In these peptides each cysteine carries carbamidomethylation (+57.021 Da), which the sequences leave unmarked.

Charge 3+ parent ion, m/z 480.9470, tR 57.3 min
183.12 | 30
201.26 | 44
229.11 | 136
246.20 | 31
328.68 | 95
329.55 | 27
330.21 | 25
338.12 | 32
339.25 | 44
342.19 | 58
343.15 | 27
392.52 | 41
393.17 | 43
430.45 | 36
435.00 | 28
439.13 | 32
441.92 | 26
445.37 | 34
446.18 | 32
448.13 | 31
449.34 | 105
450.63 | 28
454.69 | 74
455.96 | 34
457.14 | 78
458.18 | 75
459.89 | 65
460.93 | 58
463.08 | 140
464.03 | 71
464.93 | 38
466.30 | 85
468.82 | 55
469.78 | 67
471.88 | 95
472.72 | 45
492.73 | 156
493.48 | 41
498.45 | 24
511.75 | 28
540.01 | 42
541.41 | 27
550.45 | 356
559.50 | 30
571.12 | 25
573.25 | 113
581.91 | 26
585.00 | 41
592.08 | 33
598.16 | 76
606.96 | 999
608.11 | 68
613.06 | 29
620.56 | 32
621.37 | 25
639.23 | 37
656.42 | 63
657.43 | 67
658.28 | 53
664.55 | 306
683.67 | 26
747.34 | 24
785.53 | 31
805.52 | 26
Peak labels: y2 (246.20); y6 (656.42); y6++ (328.68); y8++ (449.34); y9++ (492.73); y10++ (550.45); y11++ (606.96); y12++ (664.55); b3 (342.19); b4 (457.14); b6 (657.43); b7 (785.53)
First choice: LDLDSIKPLAEAR
Reliability: secure, 99%
Elemental formula: C63H109N17O21
Monoisotopic mass: 1439.7984 Da
Precursor error: +14.4 ppm
Intensity explained: 49%
Cleavages seen: 8 of 12
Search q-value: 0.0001
Order not fixed by the main ion series: P8-E11, A12-R13

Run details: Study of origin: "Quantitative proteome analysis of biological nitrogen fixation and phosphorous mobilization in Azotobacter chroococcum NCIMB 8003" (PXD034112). The sample: organism: Azotobacter chroococcum; strain: NCIMB 8003; material: cells. Proteins were digested with trypsin. Run on Orbitrap Fusion, fragmented with CID. Fragments were measured at unit resolution, so match them within 0.5 m/z.